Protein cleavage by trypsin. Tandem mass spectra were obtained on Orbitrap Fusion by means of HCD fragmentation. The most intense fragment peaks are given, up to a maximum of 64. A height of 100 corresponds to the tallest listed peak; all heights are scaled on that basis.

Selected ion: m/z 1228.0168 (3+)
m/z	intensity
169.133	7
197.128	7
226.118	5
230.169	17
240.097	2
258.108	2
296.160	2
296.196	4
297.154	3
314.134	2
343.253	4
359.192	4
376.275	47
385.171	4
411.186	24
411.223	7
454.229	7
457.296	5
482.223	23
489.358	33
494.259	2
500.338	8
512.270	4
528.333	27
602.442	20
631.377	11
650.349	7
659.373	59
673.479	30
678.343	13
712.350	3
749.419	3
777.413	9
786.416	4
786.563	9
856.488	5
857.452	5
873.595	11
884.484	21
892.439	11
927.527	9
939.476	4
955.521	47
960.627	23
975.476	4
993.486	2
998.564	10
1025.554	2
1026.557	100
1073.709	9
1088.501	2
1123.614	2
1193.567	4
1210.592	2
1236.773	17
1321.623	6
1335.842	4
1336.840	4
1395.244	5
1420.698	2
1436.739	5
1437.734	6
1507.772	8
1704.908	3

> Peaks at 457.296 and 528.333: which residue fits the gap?
Observed difference: 71.037. Matching residue: alanine (A). Residue mass: 71.037.

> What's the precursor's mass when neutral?
3681.029 Da; that is (m/z − 1.00728) times 3.

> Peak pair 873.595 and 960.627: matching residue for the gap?
The interval measures 87.032 and matches serine (S), residue mass 87.032.

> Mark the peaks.
y1 +K[TMT6plex] = 376.275, y2 +L = 489.358, y3 +L = 602.442, y4 +A = 673.479, y5 +L = 786.563, y6 +S = 873.595, y7 +S = 960.627, y8 +I = 1073.709, y9 +Y = 1236.773, y10 +V = 1335.842, b1 +[TMT6plex]-L = 343.253, b3 +GG = 457.296, b4 +A = 528.333, b5 +M = 659.373, b7 +PQ = 884.484, b8 +A = 955.521, b9 +A = 1026.557, b10 +P = 1123.614, b13 +PTD = 1436.739, b14 +A = 1507.772, a4 = 500.338, a5 = 631.377, a7 = 856.488, a8 = 927.527, a9 = 998.564, internal-PV-CO = 169.133, internal-PV = 197.128, internal-PQ = 226.118, internal-EQ-H2O = 240.097, internal-EQ = 258.108, internal-PPT = 296.160, internal-PVV = 296.196, internal-PQA = 297.154, internal-PTD = 314.134, internal-SSLA = 359.192, internal-PTDA = 385.171, internal-PPTD = 411.186, internal-PVVD = 411.223, internal-PPTDA = 482.223, internal-PVVDT = 512.270, intact tag = 230.169, y10 M+1 = 1336.840, b13 M+1 = 1437.734

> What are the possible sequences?
[TMT6plex]-LGGAMPQAAPPTDAPVVDTAEQVYISSLALLK[TMT6plex]
Conf.: good, 90%

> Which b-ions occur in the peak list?
b1, b3, b4, b5, b7, b8, b9, b10, b13 and b14.

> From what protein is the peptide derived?
26S proteasome non-ATPase regulatory subunit 14 (Rpn11, Q9V3H2), residues 7 to 38.

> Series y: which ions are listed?
y1, y2, y3, y4, y5, y6, y7, y8, y9 and y10.